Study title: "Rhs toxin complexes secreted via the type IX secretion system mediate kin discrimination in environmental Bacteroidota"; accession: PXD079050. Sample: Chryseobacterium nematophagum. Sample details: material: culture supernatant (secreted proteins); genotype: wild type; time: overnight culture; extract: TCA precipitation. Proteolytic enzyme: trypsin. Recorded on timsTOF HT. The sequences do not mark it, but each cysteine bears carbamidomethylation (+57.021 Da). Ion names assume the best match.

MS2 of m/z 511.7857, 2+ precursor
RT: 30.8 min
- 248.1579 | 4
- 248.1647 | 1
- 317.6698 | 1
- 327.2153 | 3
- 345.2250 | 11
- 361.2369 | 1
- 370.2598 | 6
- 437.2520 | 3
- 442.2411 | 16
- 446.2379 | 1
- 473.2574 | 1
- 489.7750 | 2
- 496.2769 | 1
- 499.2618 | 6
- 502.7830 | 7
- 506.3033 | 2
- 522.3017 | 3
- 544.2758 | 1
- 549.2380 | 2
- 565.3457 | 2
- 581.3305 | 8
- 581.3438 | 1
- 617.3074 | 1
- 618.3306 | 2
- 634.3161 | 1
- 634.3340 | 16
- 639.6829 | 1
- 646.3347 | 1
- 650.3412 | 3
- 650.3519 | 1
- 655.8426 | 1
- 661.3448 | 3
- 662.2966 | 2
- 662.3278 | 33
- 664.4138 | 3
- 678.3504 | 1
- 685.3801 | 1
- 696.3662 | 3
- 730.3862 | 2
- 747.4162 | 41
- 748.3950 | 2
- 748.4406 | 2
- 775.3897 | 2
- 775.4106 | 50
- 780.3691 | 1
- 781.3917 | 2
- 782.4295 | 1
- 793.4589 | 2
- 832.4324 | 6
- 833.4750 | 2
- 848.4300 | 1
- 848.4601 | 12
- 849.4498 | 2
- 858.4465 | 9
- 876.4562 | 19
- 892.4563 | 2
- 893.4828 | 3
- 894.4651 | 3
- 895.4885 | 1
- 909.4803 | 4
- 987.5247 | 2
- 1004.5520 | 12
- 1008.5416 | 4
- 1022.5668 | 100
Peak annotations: {"y2 +TK": 248.1579, "y5 +GYL": 581.3305, "y6 +D": 696.3662, "y8 +GR": 909.4803, "b3 +LGR": 327.2153, "b4 +D": 442.2411, "b5 +G": 499.2618, "b6 +Y": 662.3278, "b7 +L": 775.4106, "b8 +T": 876.4562, "y4-H2O": 506.3033, "y6-H2O": 678.3504, "y8-NH3": 892.4563, "y8-H2O(2+)": 446.2379, "b8-H2O": 858.4465, "a6": 634.3340, "a7": 747.4162, "a8": 848.4601, "parent-H2O(2+)": 502.7830, "parent": 1022.5668}
Proposed peptide: LGRDGYLTK
Estimated confidence: 99%
Modified residues: none; Monoisotopic mass: 1021.5556 Da; Intensity explained: 76%; Bond coverage: 7 of 8; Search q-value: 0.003; Measured neutral mass: 1021.557 Da; Peptide ends: one end was not made by the enzyme